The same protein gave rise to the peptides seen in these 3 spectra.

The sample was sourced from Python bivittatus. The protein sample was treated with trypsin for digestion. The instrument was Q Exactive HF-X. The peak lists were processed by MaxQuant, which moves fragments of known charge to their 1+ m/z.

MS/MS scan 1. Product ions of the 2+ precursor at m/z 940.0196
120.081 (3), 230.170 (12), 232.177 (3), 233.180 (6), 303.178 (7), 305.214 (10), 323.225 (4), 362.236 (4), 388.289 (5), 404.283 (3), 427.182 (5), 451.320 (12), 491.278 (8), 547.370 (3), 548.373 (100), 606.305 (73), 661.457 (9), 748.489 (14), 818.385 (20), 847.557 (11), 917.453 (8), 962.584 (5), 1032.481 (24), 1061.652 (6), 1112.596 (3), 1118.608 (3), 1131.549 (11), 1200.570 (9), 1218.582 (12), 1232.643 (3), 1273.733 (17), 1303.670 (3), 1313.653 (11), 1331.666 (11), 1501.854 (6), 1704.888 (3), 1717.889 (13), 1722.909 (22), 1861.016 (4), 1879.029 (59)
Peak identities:
451.32 y1 +K[+304.2071]
548.37 y2 +P
661.46 y3 +L
748.49 y4 +S
847.56 y5 +V
962.58 y6 +D
1061.65 y7 +V
1273.73 y9 +PD
362.24 b1 +[+304.2071]-G
491.28 b2 +E
606.31 b3 +D
818.39 b5 +PD
917.45 b6 +V
1032.48 b7 +D
1131.55 b8 +V
1218.58 b9 +S
1331.67 b10 +L
1200.57 b9-H2O
1313.65 b10-H2O
1303.67 a10
1879.03 p
427.18 int DPDV
305.21 tag ion
Possible sequences: {"[+304.2071]-GEDPDVDVSLPK[+304.2071]": 0.99}

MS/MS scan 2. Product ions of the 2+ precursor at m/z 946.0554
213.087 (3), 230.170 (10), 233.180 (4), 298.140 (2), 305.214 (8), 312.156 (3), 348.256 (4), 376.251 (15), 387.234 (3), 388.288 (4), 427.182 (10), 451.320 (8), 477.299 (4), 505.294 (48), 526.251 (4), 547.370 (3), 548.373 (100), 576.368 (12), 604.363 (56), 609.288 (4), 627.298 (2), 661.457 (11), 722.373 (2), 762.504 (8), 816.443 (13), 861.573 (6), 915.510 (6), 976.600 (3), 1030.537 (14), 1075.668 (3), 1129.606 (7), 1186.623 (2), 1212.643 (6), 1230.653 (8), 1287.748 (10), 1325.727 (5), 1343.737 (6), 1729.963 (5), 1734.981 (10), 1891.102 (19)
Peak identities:
451.32 y1 +K[+304.2071]
548.37 y2 +P
661.46 y3 +L
762.50 y4 +T
861.57 y5 +V
976.60 y6 +D
1075.67 y7 +V
1287.75 y9 +PD
376.25 b1 +[+304.2071]-A
505.29 b2 +E
604.36 b3 +V
816.44 b5 +PD
915.51 b6 +V
1030.54 b7 +D
1129.61 b8 +V
1230.65 b9 +T
1343.74 b10 +L
1212.64 b9-H2O
1325.73 b10-H2O
348.26 a1
477.30 a2
576.37 a3
1891.10 p
213.09 int PD
312.16 int VPD
427.18 int PDVD
526.25 int PDVDV
627.30 int PDVDVT
305.21 tag ion
Possible sequences: {"[+304.2071]-AEVPDVDVTLPK[+304.2071]": 0.99}

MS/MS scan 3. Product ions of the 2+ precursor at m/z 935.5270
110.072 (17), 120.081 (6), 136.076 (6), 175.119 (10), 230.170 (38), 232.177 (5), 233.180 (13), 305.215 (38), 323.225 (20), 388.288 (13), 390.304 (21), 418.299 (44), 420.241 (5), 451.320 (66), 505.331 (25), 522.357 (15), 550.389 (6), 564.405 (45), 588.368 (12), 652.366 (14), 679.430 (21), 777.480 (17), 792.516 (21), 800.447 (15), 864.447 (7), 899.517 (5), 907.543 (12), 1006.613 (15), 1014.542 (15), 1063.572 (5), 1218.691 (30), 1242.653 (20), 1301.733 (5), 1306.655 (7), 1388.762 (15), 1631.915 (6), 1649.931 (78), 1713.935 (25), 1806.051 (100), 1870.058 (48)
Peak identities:
451.32 y1 +K[+304.2071]
564.41 y2 +L
679.43 y3 +D
792.52 y4 +L
907.54 y5 +D
1006.61 y6 +V
1218.69 y8 +PD
418.30 b1 +[+304.2071]-I
505.33 b2 +S
652.37 b3 +M[+15.9949]
864.45 b5 +PD
1306.66 b9
1301.73 y9-CH4SO
1388.76 y10-CH4SO
588.37 b3-CH4SO
800.45 b5-CH4SO
899.52 b6-CH4SO
1014.54 b7-CH4SO
1242.65 b9-CH4SO
390.30 a1
1870.06 p
305.22 tag ion
Possible sequences: {"[+304.2071]-ISM[+15.9949]PDVDLDLK[+304.2071]": 0.99}

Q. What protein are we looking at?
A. LOW QUALITY PROTEIN: neuroblast differentiation-associated protein AHNAK-like (LOC103063636, A0A9F5N5L0).